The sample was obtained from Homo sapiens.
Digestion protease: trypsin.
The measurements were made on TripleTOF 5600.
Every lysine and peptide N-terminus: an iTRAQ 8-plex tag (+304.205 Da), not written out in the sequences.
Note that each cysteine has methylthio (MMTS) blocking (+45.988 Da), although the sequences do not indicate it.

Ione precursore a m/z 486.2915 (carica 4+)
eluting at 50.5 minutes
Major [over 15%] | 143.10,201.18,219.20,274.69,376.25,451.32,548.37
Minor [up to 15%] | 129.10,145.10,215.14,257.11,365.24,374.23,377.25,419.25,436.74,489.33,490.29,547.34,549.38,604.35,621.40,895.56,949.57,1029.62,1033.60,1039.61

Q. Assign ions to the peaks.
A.
451.32  y1
548.37  y2
274.69  y2++
895.56  y5
376.25  b1
489.33  b2
604.35  b3

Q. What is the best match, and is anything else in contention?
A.
#1 AIDTTQLFSLPK [high, 99%]